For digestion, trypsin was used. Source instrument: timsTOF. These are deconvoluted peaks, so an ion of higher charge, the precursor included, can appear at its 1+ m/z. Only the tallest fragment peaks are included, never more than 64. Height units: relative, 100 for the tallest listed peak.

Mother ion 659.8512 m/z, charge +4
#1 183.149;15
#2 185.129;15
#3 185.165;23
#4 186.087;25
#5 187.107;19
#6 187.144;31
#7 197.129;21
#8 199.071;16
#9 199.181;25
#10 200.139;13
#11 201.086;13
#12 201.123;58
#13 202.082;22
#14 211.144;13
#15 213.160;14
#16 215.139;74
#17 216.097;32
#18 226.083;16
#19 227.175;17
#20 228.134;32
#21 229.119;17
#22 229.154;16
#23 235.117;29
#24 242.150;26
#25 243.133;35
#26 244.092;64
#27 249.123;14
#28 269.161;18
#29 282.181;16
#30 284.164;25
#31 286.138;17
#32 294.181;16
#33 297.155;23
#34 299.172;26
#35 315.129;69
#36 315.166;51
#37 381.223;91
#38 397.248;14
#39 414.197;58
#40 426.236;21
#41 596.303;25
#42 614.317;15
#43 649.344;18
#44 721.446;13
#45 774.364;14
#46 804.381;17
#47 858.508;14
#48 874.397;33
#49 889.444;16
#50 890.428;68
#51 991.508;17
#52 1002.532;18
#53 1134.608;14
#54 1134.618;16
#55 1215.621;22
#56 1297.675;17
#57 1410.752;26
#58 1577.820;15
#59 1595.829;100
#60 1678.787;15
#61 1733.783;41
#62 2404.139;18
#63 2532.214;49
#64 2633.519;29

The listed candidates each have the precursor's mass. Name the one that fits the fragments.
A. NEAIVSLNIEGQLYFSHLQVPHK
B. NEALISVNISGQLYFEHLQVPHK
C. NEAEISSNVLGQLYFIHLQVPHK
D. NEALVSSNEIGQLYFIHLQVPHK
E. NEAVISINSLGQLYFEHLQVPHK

Option: E; peptide: NEAVISINSLGQLYFEHLQVPHK. Count of matched b and y ions: 6 for A, 10 for B, 5 for C, 6 for D and 12 for E.

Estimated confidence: 0.99
Interpreted peaks: {"216.097": "a(2)+", "226.083": "b(2)-H2O+", "244.092": "b(2)+", "297.155": "int SIN-H2O", "299.172": "int LGQ", "315.129": "b(3)+", "315.166": "int SIN", "381.223": "y(3)+", "414.197": "b(4)+", "596.303": "b(6)-H2O+", "614.317": "b(6)+", "649.344": "y(10)++", "721.446": "y(6)+", "858.508": "y(7)+", "1134.608": "y(9)+", "1297.675": "y(10)+", "1410.752": "y(11)+", "1577.820": "y(13)-H2O+", "1595.829": "y(13)+"}